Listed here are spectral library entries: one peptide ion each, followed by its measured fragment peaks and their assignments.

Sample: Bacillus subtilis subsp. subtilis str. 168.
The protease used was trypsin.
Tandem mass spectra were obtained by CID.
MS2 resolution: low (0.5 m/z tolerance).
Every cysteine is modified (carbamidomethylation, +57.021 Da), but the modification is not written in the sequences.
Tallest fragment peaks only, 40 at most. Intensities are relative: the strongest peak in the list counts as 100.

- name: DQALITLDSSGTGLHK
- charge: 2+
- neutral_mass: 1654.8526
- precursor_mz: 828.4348
{1341.90, 7} <y13>
{1229.76, 6} <y12 13C>
{1228.67, 44} <y12>
{1116.62, 11} <y11 13C>
{1115.60, 100} <y11>
{1097.55, 8} <y11-H2O>
{1069.47, 9}
{1014.61, 23} <y10>
{971.60, 48}
{901.50, 47} <y9>
{820.03, 20}
{819.38, 52} <prec-H2O 2+>
{810.48, 33}
{806.19, 19}
{797.31, 6}
{786.45, 31} <y8>
{775.83, 8}
{771.03, 10} <y15 2+>
{764.04, 11}
{762.47, 6}
{757.51, 22}
{755.52, 6} <b7>
{739.39, 9}
{737.50, 8} <b7-H2O>
{714.43, 6}
{709.31, 10}
{706.95, 14} <y14 2+>
{697.19, 24}
{680.04, 6}
{671.52, 10} <y13 2+>
{642.37, 8} <b6>
{624.35, 13} <b6-H2O>
{598.25, 7}
{593.48, 11}
{541.34, 16} <b5>
{486.26, 15}
{428.18, 17} <b4>
{411.20, 6} <b4-NH3>
{314.96, 20}
{244.01, 6} <b2>
Estimated confidence: 99%

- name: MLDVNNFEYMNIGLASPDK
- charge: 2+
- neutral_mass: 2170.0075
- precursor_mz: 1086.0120
{1812.98, 14} <b16>
{1727.05, 16}
{1725.82, 22} <b15>
{1713.94, 29} <y15 13C>
{1712.91, 38} <y15>
{1654.66, 12}
{1600.02, 20} <y14 13C>
{1598.89, 24} <y14>
{1541.90, 11}
{1485.84, 42} <y13 13C>
{1484.76, 63} <y13>
{1468.80, 16}
{1467.83, 11}
{1467.08, 14}
{1338.70, 49} <y12 13C>
{1337.70, 100} <y12>
{1301.72, 14}
{1240.70, 11}
{1209.59, 33} <y11 13C>
{1208.67, 74} <y11>
{1188.57, 20}
{1069.01, 21}
{1046.63, 21} <y10 13C>
{1045.63, 50} <y10>
{955.24, 12} <y17-H2O 2+>
{946.45, 20} <b8-NH3>
{915.54, 19} <y9 13C>
{914.59, 58} <y9>
{848.49, 12}
{834.26, 15} <b7>
{818.57, 12}
{817.35, 33} <b7-NH3>
{800.45, 17} <y8>
{688.48, 19}
{687.36, 80} <b6 or y7>
{670.44, 13} <y7-NH3 or b6-NH3>
{630.52, 14} <y6>
{517.29, 15} <y5>
{446.31, 29} <y4>
{359.28, 13} <y3>
Estimated confidence: 99%

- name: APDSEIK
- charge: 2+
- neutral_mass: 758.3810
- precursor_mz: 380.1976
{688.43, 11} <y6>
{631.44, 11}
{630.51, 3}
{613.45, 56} <b6>
{591.33, 36} <y5>
{547.40, 8}
{546.36, 22}
{500.28, 13} <b5>
{498.38, 5}
{484.39, 25}
{482.29, 4} <b5-H2O>
{476.35, 5} <y4>
{456.43, 4}
{374.29, 4}
{373.66, 5}
{371.76, 19}
{370.97, 83}
{368.20, 6}
{364.97, 7}
{362.92, 7}
{362.05, 13}
{358.24, 4}
{357.51, 8}
{350.77, 4}
{347.83, 15}
{344.70, 100} <y6 2+>
{335.50, 3}
{325.38, 4}
{323.53, 4}
{276.24, 4}
{260.22, 18} <y2>
{258.14, 9}
{240.21, 4}
{213.15, 9}
{185.22, 8}
{169.06, 7} <b2>
{147.07, 11} <y1>
{141.11, 5} <a2>
{130.02, 8}
{129.05, 9} <y1-H2O>
Estimated confidence: 99%

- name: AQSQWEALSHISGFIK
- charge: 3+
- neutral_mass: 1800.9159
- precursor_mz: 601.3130
{858.03, 3}
{852.17, 4}
{851.28, 8}
{823.57, 2}
{822.70, 7}
{802.14, 100} <y14 2+>
{793.16, 14} <y14-H2O 2+>
{786.96, 3}
{764.99, 3}
{759.11, 4}
{758.49, 7} <y13 2+>
{750.57, 2}
{749.72, 3}
{730.94, 3}
{729.53, 2}
{713.64, 2}
{700.65, 2}
{694.47, 8} <y12 2+>
{661.39, 2}
{651.23, 2}
{592.38, 11} <y11-H2O 2+>
{589.87, 29}
{589.04, 4}
{584.30, 4}
{583.46, 8} <b5-H2O>
{579.06, 10}
{577.65, 2}
{573.35, 4}
{571.99, 3}
{570.06, 7}
{565.64, 2}
{551.60, 2}
{536.73, 2} <y10 2+>
{535.36, 2}
{529.06, 4}
{513.76, 3}
{501.35, 2}
{470.47, 2}
{445.02, 3} <y8 2+>
{200.21, 2} <b2>
Estimated confidence: 99%

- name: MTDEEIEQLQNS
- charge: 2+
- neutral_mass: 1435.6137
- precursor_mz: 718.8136
{1217.52, 33} <b10>
{1089.58, 26} <y9>
{976.43, 45} <b8>
{941.56, 12}
{848.37, 39} <b7>
{831.43, 13} <y7>
{710.39, 9}
{709.64, 59} <prec-H2O 2+>
{701.33, 100} <b6-H2O or y6-NH3>
{700.42, 52}
{691.40, 9}
{687.65, 9}
{683.38, 45}
{682.40, 37}
{674.30, 11}
{673.30, 10}
{666.42, 28}
{665.62, 8}
{657.42, 10}
{613.41, 19}
{606.23, 16} <b5>
{601.57, 11}
{595.26, 22}
{589.35, 28} <y5>
{588.16, 26} <b5-H2O>
{572.35, 11} <y5-NH3>
{568.25, 9}
{555.27, 9}
{505.48, 10}
{499.21, 15}
{481.27, 14}
{461.28, 23} <y4>
{444.20, 8} <y4-NH3>
{428.22, 8}
{410.28, 9}
{353.17, 10}
{348.11, 11} <b3 or y3>
{346.24, 10}
{330.18, 8} <b3-H2O or y3-H2O>
{292.10, 8}
Estimated confidence: 99%